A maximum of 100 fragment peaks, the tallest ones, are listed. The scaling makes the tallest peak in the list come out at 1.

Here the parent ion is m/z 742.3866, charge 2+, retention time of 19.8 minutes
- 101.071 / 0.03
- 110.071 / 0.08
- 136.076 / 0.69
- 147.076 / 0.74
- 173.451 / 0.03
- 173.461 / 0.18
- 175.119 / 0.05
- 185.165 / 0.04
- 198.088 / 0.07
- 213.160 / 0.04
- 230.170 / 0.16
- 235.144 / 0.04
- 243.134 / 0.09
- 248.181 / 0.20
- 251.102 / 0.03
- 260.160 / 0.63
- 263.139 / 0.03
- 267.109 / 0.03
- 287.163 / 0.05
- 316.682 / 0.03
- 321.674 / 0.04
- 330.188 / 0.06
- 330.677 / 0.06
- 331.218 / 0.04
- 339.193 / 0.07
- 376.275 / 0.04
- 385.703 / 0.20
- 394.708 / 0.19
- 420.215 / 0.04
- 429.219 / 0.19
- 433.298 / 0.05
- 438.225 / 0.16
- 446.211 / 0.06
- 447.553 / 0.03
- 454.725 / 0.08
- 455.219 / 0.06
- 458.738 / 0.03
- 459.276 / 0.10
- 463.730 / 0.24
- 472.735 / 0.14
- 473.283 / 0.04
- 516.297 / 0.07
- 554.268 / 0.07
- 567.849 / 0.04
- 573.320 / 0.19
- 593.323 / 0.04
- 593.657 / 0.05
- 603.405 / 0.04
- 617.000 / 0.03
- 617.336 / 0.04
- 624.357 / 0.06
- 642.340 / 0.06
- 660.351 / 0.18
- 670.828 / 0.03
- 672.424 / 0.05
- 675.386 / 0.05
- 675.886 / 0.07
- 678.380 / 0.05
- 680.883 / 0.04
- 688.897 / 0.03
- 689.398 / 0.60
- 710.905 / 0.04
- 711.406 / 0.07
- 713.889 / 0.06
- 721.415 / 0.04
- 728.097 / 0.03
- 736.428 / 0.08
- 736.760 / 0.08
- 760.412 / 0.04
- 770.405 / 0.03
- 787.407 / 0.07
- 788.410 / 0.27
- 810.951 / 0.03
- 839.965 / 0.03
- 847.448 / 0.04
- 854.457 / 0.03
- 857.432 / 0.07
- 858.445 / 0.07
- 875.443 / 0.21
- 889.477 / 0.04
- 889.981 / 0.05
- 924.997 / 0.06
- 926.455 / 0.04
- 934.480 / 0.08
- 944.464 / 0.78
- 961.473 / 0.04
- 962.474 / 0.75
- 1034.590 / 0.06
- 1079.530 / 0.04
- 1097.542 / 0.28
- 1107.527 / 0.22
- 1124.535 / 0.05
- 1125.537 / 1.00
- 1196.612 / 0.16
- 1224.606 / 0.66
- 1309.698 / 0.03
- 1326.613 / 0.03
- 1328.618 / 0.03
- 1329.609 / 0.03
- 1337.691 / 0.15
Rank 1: (tmt)-TQGGSQSSYVLQ (0.99)
Calculated monoisotopic mass: 1482.7517 Da
Precursor error: +4.7 ppm
Share of listed intensity explained: 62%
Backbone bonds with an ion: 11 of 11
From protein: Semenogelin-2 (SEMG2, Q02383)
Residues: 186-197
Precursor neutral mass: 1482.759 Da
Stretches of unproven order: none
What each peak is: 1125.537 b9 | 944.464 b8-H2O | 962.474 b8 | 147.076 y1 | 136.076 Imm-Y | 1224.606 b10 | 260.160 y2 | 1097.542 a9 | 788.410 b6 | 1107.527 b9-H2O | 875.443 b7 | 573.320 b4 | 660.351 b5 | 230.170 tag ion | 1196.612 a10 | 1337.691 b11 | 459.276 b2 | 243.134 y2-NH3 | 934.480 a8 | 857.432 b7-H2O | 516.297 b3 | 642.340 b5-H2O | 213.160 internal-VL | 185.165 internal-VL-CO | 760.412 a6 | 847.448 a7 | 235.144 internal-YV-CO | 331.218 b1 | 101.071 Imm-Q | 263.139 internal-YV | 1309.698 a11 | 770.405 b6-H2O | 251.102 internal-SY

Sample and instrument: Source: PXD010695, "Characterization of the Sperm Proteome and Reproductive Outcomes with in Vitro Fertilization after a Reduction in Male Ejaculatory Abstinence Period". Organism(s): Homo sapiens. Protease used: trypsin. The instrument in this experiment was Orbitrap Fusion; ions were fragmented by HCD.